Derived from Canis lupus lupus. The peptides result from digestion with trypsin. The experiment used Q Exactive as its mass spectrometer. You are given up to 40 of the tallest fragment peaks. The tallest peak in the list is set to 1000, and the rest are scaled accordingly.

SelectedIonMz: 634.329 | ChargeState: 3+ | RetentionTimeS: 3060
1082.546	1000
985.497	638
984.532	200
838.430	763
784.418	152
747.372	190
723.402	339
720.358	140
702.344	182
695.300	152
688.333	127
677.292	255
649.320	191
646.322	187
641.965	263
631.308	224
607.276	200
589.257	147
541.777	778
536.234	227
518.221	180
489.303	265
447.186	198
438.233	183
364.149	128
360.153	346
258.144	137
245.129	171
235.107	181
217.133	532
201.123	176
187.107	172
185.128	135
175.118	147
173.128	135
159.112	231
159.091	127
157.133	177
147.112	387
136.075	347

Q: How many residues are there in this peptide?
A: 17 residues in total.

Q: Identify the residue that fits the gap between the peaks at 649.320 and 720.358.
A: Gap: 71.038 | Match: alanine (A) | Residue mass: 71.037

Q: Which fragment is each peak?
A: {"y1": 147.112, "y4": 489.303, "y6": 723.402, "y7": 838.430, "y8": 985.497, "y9": 1082.546, "y9++": 541.777, "b2": 185.128, "b6": 649.320, "b7": 720.358, "y2-NH3": 258.144, "b6-H2O": 631.308, "b7-H2O": 702.344, "a2": 157.133, "int. PF-CO": 217.133, "int. YA": 235.107, "int. PF": 245.129, "int. PFD": 360.153, "int. EYA": 364.149, "int. PFDS": 447.186, "int. PFDSFT": 695.300, "Y immonium": 136.075}

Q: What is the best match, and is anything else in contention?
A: LATEYAAVPFDSFTLQK (very high)

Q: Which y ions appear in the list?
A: y1, y4, y6, y7, y8 and y9.

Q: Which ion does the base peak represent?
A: The peak at m/z 1082.546 belongs to y9, i.e. the last 9 residues (PFDSFTLQK), charge 1+.